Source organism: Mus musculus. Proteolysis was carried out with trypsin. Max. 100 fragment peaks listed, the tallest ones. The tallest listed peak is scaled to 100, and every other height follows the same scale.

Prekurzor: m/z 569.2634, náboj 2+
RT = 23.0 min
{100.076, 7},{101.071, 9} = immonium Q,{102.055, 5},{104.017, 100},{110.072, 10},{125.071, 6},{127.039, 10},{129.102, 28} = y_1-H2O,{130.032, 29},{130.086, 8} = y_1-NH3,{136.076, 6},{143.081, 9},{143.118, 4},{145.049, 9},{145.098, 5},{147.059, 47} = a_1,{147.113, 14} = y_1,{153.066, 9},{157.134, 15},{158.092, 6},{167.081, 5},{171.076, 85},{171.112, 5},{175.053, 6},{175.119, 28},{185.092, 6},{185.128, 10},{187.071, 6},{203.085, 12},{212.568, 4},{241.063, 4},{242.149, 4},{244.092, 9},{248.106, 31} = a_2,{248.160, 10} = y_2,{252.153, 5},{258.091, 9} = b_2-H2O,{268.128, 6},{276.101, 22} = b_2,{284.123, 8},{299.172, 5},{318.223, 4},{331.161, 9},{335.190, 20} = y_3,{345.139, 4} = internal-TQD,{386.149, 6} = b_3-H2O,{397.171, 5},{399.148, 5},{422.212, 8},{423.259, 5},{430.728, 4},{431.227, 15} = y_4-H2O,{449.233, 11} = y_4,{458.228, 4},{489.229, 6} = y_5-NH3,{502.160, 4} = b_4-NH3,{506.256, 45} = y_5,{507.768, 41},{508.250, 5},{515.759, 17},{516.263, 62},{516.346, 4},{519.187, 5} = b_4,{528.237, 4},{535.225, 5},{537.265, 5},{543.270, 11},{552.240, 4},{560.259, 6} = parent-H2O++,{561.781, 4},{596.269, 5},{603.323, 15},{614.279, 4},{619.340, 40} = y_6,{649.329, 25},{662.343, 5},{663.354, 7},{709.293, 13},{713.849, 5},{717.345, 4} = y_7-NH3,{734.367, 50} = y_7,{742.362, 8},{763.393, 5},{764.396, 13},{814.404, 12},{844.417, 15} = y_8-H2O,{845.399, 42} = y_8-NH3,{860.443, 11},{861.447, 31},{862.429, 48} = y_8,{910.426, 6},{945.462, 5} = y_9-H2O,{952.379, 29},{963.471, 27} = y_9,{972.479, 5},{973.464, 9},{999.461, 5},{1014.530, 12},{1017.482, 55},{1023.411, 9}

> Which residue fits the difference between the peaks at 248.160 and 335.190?
The gap equals 87.030 and corresponds to serine (S), which has a residue mass of 87.032.

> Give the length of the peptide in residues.
It has 10 residues.

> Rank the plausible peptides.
{"C(+71.04)TQDLGNSTK": "good"}

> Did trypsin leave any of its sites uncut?
It has none.

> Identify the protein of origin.
Talin-1 (Tln1, P26039), residues 1087 to 1096.

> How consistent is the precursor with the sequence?
Calculated m/z 569.2639 implies an error of -0.8 ppm.